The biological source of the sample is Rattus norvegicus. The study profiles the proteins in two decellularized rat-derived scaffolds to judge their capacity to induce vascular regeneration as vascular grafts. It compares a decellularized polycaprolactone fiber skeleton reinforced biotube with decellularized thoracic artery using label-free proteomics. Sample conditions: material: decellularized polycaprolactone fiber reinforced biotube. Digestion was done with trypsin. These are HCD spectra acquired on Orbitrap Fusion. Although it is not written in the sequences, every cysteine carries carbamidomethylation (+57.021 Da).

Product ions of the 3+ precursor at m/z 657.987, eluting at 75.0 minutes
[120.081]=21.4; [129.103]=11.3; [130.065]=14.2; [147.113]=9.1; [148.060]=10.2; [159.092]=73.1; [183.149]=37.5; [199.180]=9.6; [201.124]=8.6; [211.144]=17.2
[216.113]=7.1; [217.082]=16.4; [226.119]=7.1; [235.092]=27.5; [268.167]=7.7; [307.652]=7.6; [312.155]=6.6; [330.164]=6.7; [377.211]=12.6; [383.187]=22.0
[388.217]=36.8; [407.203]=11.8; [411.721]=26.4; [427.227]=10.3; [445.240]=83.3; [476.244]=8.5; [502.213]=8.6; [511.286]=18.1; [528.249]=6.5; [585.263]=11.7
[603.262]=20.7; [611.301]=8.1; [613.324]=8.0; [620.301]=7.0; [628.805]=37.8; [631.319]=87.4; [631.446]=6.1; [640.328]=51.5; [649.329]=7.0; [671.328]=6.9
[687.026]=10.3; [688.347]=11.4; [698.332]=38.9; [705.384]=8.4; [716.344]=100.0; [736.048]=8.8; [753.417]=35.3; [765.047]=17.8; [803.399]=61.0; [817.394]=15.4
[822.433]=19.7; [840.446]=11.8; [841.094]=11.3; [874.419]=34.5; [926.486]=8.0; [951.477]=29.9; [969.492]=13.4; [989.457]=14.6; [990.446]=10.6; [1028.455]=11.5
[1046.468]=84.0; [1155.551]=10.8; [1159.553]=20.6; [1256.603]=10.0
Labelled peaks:
147.11  y1 +K
388.22  y4 +PGS
445.24  y5 +G
631.32  y6 +W
817.39  y7 +W
874.42  y8 +G
1046.47  y10 +GD
1159.55  y11 +L
1256.60  y12 +P
628.81  y12²⁺
502.21  b4
603.26  b5 +T
716.34  b6 +L
407.20  b7²⁺ +P
926.49  b8 +L
1155.55  b11 +GDG
129.10  y1-H2O
427.23  y5-H2O
307.65  y6-NH3²⁺
1028.46  y10-H2O
226.12  b2-H2O
698.33  b6-H2O
688.35  a6
183.15  LP-CO internal
211.14  LP internal
268.17  PLG internal
159.09  immonium W
Ranked matches:
1. DKEETLPLGDGWWGPGSK: 0.99
Modifications: none | Backbone bonds with an ion: 11 of 17 | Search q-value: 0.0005 | Observed mass: 1970.939 Da | Order not shown by the fragments: D1-E4, G9-D10, P15-S17